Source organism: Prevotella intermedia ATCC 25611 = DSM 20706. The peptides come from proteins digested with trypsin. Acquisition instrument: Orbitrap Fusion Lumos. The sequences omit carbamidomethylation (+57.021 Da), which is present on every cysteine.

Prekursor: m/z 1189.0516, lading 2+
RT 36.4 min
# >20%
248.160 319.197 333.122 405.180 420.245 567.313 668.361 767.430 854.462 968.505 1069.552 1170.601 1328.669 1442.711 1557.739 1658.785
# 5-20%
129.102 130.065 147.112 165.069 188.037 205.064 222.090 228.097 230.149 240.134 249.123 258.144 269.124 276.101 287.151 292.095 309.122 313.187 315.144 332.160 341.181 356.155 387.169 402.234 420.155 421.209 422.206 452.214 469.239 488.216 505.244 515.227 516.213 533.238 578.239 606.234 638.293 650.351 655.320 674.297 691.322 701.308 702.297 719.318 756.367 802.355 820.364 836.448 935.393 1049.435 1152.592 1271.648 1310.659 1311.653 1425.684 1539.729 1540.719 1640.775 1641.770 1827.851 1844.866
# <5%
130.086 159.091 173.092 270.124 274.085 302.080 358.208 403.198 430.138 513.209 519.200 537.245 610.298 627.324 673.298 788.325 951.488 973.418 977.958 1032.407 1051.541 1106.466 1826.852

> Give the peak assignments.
[(668.361, "y6"), (420.245, "y4"), (1658.785, "y16"), (567.313, "y5"), (1328.669, "y13"), (1170.601, "y11"), (1069.552, "y10"), (854.462, "y8"), (1442.711, "y14"), (248.160, "y2"), (1557.739, "y15"), (319.197, "y3"), (968.505, "y9"), (405.180, "b4"), (333.122, "internal GM(ox)Q"), (767.430, "y7"), (1844.866, "y17"), (533.238, "b5"), (420.155, "internal SGM(ox)Q"), (1271.648, "y12"), (240.134, "b3-18"), (719.318, "b6"), (655.320, "b6-64"), (276.101, "internal M(ox)Q"), (258.144, "b3"), (1641.770, "y16-17"), (205.064, "internal GM(ox)"), (147.112, "y1"), (1540.719, "y15-17"), (691.322, "a6"), (469.239, "b5-64"), (292.095, "internal SGM(ox)"), (650.351, "y6-18"), (1425.684, "y14-17"), (387.169, "b4-18"), (515.227, "b5-18"), (935.393, "b8"), (516.213, "b5-17"), (315.144, "internal QW"), (129.102, "y1-18"), (1640.775, "y16-18"), (1539.729, "y15-18"), (402.234, "y4-18"), (820.364, "b7"), (230.149, "a3"), (1827.851, "y17-17"), (341.181, "b4-64"), (1152.592, "y11-18"), (287.151, "internal QW-28"), (702.297, "b6-17"), (505.244, "a5"), (756.367, "b7-64"), (1049.435, "b9"), (1311.653, "y13-17"), (701.308, "b6-18"), (249.123, "internal TF"), (836.448, "y8-18"), (802.355, "b7-18"), (1310.659, "y13-18"), (421.209, "internal TFTA"), (1032.407, "b9-17"), (627.324, "y12-18^2"), (519.200, "internal GM(ox)QW"), (1106.466, "b10"), (159.091, "imm. W"), (274.085, "internal SGM(ox)-18"), (977.958, "y18-18^2"), (1051.541, "y10-18"), (130.086, "y1-17"), (1826.852, "y17-18"), (173.092, "internal TA")]

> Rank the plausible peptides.
LSGM(ox)QWTDNGTTTNSVTFTATK - 99%

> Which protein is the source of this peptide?
Uncharacterized protein (CTM58_12535, A0A2M8TRF0), residues 120 to 141.